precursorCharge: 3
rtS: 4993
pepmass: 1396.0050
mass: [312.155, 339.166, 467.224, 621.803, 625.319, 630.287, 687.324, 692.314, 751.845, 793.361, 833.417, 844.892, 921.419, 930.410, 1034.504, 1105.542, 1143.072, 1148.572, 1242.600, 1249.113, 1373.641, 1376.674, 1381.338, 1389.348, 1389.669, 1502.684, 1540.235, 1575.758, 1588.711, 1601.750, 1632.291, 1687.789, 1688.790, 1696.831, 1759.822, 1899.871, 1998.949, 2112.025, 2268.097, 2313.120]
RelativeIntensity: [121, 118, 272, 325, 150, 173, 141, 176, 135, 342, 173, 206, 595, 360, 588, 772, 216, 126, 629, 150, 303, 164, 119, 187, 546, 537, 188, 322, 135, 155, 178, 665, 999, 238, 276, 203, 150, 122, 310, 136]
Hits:
1. [Gln->pyro-Glu]-QNIQYNWM[Oxidation]DLERVPDVLAELASVEMHAIQTSGNC[Carbamidomethyl]VR (99%)
Modified residues: cyclisation to pyroglutamate on the N-terminus, oxidation on M8 and carbamidomethylation on C34; Formula: C179H281N51O59S3; Matched intensity: 69%; Cleavages seen: 17 of 35; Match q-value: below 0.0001; Source protein: Sulfite reductase (BJN34_16030, A0A1U9URR2); Protein's organism: Cupriavidus necator; Neutral mass: 4184.993 Da; Residues the ladder does not order: Q1-I3, N6-W7, M8-V13, P14-D15, V16-L20, S31-R36
Peaks accounted for: VPD internal (312.155), b3 (339.166), b4 (467.224), y11(2+) (621.803), PDVLAE internal (625.319), b5 (630.287), y12(2+) (687.324), y6 (692.314), y13(2+) (751.845), y7 (793.361), y15(2+) (844.892), y8 (921.419), b7 (930.410), y9 (1034.504), y10 (1105.542), y21(2+) (1143.072), y11 (1242.600), y23(2+) (1249.113), y12 (1373.641), y13 (1502.684), y14 (1601.750), y15 (1688.790), y16 (1759.822), y21-17 (2268.097)

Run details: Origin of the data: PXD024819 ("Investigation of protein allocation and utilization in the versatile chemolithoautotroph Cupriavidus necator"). The sample originates from Cupriavidus necator H16. Sample conditions: strain: H16 (DSM 428); genome: GCA_000009285.2; material: whole cells; setting: chemostat steady state; medium: minimal medium, ammonium limitation (fructose carbon source); dilution rate: 0.20 per hour. Proteins were subjected to digestion with trypsin. MS instrument: Q Exactive HF | fragmentation: HCD.